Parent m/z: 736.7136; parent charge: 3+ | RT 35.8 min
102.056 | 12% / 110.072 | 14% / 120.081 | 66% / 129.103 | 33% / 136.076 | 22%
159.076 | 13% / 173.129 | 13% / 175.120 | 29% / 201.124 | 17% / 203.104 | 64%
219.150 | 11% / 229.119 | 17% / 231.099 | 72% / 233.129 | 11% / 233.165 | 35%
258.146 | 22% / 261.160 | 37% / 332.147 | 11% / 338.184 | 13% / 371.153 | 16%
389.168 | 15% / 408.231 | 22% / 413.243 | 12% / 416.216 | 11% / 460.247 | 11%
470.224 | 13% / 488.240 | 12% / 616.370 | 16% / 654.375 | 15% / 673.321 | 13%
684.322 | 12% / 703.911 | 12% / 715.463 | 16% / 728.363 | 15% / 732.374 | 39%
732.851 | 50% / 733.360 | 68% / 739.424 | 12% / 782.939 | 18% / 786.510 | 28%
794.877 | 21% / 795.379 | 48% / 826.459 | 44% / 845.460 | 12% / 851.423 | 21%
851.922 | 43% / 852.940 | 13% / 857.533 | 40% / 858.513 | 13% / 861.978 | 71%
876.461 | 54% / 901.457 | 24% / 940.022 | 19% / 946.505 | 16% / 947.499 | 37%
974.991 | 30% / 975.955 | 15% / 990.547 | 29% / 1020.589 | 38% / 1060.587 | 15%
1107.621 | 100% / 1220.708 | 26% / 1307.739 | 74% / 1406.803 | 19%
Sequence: LFFVLGGEDFHTLPHWHR [secure]
Chemical formula: C107H146N28O24
Monoisotopic mass: 2207.1065 Da
Precursor mass error: +5.7 ppm
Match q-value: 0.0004
From protein: Probable nicotinate-nucleotide adenylyltransferase (nadD, Q72AN8)
Protein positions: 101-118
Residues whose order the peaks leave open: L1-F2, G6-H11, P14-H17
Identified fragments: y1 175.120, y5 732.374, y6 845.460, y7 946.505, y13 2+ 794.877, y14 2+ 851.423, b2 261.160, b3 408.231, a2 233.165, immonium E 102.056, immonium H 110.072, immonium F 120.081

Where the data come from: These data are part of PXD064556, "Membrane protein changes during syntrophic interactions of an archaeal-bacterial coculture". The study's record names Nitratidesulfovibrio vulgaris str. Hildenborough and Methanococcus maripaludis S2. Conditions of this sample: material: whole cells; medium: CCMA medium, anaerobic, 37 °C; time: stationary phase. The peptides result from digestion with trypsin. These are HCD spectra acquired on Orbitrap Exploris 480.